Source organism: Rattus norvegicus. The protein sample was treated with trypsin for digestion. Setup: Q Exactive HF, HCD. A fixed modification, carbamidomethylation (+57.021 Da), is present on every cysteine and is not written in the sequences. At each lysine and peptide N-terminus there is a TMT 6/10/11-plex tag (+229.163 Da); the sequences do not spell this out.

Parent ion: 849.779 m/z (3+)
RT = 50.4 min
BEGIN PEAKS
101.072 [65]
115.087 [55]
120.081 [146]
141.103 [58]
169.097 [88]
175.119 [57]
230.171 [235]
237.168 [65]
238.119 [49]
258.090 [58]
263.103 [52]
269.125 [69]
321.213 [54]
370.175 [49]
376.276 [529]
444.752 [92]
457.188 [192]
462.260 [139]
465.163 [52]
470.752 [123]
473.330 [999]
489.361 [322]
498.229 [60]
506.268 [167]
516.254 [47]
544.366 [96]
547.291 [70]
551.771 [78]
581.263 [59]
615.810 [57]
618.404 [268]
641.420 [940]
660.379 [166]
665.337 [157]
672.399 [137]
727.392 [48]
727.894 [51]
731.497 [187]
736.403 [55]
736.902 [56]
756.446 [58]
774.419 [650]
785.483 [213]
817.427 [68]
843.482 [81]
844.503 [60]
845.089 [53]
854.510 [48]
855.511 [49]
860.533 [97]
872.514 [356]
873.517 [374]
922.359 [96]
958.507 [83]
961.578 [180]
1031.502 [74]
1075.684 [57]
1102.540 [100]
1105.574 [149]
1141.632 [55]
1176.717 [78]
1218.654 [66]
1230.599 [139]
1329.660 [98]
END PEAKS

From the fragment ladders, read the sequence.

Precursor m/z 849.779, charge 3+, neutral mass 2546.315 Da.

Series: y; read from: C-terminus; start: water plus a proton (19.018):
y1 376.276: +357.258 = K(+229.16)
y2 473.330: +97.054 = P
y3 544.366: +71.036 = A
y4 641.420: +97.054 = P
y5 756.446: +115.026 = D
y6 843.482: +87.036 = S
y7 958.507: +115.025 = D
y8 1105.574: +147.067 = F
y9 1218.654: +113.080 = L/I
Final y -> MH+: 1328.67 = a stretch that the mass alone does not identify

We read the b series from the N-terminus, starting from a proton (1.007):
b2 547.291: +546.284 = a gap that could be M + W, after taking off the terminal +229.16
b3 660.379: +113.088 = L/I
b4 774.419: +114.040 = N
b6 1031.502: +257.083 = a gap that could be C(+57.02) + P, or E + Q
b7 1102.540: +71.038 = A
b8 1230.599: +128.059 = Q
b9 1329.660: +99.061 = V

Partial sequence: (546.284 Da)LN(257.083 Da)AQVLFDSDPAPK. Read L as L or I.

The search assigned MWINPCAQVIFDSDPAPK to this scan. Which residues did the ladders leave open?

- (tmt)-MW: calculated 546.283, observed 546.284
- PC(cam): calculated 257.083, observed 257.083
Its calculated mass is 2546.307 Da, and the precursor gives 2546.315.

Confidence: 99%
Fragment ions: 101.072 -> Q immonium, 120.081 -> F immonium, 141.103 -> internal PA-CO, 169.097 -> internal PA, 230.171 -> tag ion, 237.168 -> y(2)(2+), 258.090 -> internal PC, 263.103 -> internal FD, 321.213 -> y(4)(2+), 376.276 -> y(1), 457.188 -> internal PCAQ, 465.163 -> internal FDSD, 470.752 -> y(7)-H2O(2+), 473.330 -> y(2), 544.366 -> y(3), 547.291 -> b(2), 641.420 -> y(4), 660.379 -> b(3), 756.446 -> y(5), 774.419 -> b(4), 843.482 -> y(6), 958.507 -> y(7), 1031.502 -> b(6), 1102.540 -> b(7), 1105.574 -> y(8), 1218.654 -> y(9), 1230.599 -> b(8), 1329.660 -> b(9)